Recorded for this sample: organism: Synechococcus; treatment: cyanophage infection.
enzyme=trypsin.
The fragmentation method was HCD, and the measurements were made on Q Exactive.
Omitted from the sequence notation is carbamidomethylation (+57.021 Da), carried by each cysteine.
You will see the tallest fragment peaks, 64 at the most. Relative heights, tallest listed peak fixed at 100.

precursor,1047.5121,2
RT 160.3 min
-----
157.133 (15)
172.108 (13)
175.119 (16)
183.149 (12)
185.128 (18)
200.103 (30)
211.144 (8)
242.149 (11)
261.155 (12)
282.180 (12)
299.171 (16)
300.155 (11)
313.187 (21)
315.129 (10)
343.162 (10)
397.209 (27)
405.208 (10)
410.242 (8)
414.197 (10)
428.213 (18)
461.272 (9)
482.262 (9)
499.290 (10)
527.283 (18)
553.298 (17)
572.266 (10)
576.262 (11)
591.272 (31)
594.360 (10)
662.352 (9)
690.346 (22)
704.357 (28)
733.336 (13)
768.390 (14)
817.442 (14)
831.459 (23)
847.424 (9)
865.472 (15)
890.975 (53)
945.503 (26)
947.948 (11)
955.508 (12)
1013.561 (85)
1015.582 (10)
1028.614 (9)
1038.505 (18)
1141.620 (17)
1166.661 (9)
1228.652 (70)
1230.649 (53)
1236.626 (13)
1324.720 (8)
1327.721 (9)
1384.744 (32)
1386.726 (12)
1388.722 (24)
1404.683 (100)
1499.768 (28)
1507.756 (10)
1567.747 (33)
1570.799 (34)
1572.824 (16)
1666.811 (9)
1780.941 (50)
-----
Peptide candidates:
1. LGEQVYPASDLSEQ[Deamidated]ISTAGK	tentative, 45%
Observed mass: 2093.010 Da
Identified fragments:
  1404.68 y14+
  1567.75 y15+
  1666.81 y16+
  300.16 b3+
  428.21 b4+
  527.28 b5+
  690.35 b6+
  499.29 a5+
  662.35 a6+
  1038.51 prec-H2O++